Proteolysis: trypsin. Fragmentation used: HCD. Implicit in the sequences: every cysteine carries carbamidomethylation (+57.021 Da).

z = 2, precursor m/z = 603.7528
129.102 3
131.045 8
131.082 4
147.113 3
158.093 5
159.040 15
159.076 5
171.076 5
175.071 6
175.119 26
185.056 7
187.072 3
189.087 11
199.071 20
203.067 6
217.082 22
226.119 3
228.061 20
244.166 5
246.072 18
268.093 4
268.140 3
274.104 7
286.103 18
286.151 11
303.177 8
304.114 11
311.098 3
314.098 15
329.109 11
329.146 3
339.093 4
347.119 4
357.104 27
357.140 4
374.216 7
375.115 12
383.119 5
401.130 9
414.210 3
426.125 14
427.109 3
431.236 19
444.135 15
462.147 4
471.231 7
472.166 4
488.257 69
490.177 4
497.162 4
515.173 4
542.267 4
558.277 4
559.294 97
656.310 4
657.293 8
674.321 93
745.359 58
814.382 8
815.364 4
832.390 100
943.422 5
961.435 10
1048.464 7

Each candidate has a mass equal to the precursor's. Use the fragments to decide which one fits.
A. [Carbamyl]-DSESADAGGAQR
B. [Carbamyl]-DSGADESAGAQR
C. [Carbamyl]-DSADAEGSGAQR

Pick A, [Carbamyl]-DSESADAGGAQR. Compare the matched b and y ions: 15 for A, 8 for B and 8 for C.

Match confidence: high
Peak annotations:
- a1, 131.045
- internal SA-CO, 131.082
- y1-NH3, 158.093
- b1, 159.040
- internal SA, 159.076
- y1, 175.119
- internal AD, 187.072
- internal SE-CO, 189.087
- internal SE-H2O, 199.071
- internal SE, 217.082
- b2-H2O, 228.061
- b2, 246.072
- internal SAD, 274.104
- internal SES-H2O, 286.103
- y2-NH3, 286.151
- y2, 303.177
- internal SES, 304.114
- a3, 347.119
- b3-H2O, 357.104
- y3, 374.216
- b3, 375.115
- y4-NH3, 414.210
- y4, 431.236
- b4-H2O, 444.135
- b4, 462.147
- y5-NH3, 471.231
- y5, 488.257
- b5-H2O, 515.173
- y6-NH3, 542.267
- y6, 559.294
- y7-H2O, 656.310
- y7-NH3, 657.293
- y7, 674.321
- y8, 745.359
- y9-H2O, 814.382
- y9-NH3, 815.364
- y9, 832.390
- y10-H2O, 943.422
- y10, 961.435
- y11, 1048.464